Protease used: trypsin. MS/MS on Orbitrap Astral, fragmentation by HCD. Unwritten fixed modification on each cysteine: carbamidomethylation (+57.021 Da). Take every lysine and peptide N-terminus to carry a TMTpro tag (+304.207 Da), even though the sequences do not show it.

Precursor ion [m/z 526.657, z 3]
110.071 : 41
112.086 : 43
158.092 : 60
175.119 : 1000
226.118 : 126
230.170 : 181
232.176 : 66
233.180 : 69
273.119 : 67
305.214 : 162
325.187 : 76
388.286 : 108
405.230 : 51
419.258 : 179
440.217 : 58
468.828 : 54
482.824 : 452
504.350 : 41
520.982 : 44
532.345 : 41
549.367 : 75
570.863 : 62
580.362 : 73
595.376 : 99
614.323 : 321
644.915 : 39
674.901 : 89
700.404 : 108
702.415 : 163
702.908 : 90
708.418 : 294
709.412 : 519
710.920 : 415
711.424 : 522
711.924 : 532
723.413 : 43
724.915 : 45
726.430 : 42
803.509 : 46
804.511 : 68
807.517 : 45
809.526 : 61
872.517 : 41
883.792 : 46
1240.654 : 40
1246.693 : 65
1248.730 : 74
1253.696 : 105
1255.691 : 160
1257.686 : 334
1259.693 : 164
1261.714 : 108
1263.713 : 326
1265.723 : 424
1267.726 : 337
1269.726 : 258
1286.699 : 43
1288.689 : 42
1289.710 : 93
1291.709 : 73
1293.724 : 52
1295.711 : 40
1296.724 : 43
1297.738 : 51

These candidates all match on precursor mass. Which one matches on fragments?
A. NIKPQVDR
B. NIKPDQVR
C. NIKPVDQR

A fits best. Matched b and y ion counts: 8 for A, 6 for B and 6 for C.

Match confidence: 99%
Assignments: immonium R-NH3 112.09 | y1-NH3 158.09 | y1 175.12 | y2-NH3 273.12 | tag ion 305.21 | int PQV 325.19 | b1 419.26 | int PQVD 440.22 | b3^2 482.82 | a2 504.35 | prec-NH3^3 520.98 | b2 532.35 | y7^2 580.36 | b5^2 595.38 | y5 614.32 | b6^2 644.92